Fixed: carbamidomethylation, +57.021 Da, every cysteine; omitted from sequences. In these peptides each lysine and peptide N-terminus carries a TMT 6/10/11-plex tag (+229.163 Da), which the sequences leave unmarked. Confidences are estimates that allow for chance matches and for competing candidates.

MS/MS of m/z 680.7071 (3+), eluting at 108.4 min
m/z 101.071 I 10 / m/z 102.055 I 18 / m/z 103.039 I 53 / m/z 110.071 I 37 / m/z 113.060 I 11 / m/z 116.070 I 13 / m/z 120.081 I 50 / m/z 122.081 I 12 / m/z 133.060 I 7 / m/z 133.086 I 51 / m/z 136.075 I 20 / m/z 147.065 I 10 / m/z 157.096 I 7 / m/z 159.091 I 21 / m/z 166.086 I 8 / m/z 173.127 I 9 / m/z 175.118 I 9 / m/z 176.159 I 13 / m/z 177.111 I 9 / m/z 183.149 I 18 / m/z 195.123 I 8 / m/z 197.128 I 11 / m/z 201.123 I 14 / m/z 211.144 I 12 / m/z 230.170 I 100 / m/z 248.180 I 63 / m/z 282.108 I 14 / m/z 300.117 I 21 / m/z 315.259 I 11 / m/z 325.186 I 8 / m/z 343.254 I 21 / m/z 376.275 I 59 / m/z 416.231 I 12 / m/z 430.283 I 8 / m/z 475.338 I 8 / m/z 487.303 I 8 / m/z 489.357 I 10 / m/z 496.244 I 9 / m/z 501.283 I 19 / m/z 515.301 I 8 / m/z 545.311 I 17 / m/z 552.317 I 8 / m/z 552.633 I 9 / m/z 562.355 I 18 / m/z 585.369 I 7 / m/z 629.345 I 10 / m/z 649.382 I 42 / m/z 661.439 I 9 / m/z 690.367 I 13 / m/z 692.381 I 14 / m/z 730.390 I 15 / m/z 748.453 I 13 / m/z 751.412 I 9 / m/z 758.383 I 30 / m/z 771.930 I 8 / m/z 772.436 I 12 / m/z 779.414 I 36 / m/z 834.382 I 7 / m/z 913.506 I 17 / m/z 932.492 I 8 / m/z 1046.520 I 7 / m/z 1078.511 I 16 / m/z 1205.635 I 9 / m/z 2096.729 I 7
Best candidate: ISDFSPSDLTVSWK [confident, 99%]
Modified residues: only the fixed ones; Calculated monoisotopic mass: 2039.0981 Da; Matched intensity: 41%; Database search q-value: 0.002; Neutral mass: 2039.099 Da; Residues whose order the peaks leave open: P6-D8, L9-T10
Annotation:
120.081	Imm-F
159.091	Imm-W
230.170	cleaved tag
282.108	int. PSD-H2O
300.117	int. PSD
315.259	a1
343.254	b1
376.275	y1
430.283	b2
545.311	b3
562.355	y2
649.382	y3
692.381	b4
748.453	y4
751.412	a5
779.414	b5
1078.511	b8

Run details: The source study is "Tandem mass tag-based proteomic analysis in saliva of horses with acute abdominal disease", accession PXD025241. The analysed material came from Equus caballus. The sample: material: saliva; mixed conditions: acute abdominal disease and healthy horses with pooled internal standard. The protease used was trypsin. Run on Q Exactive Plus.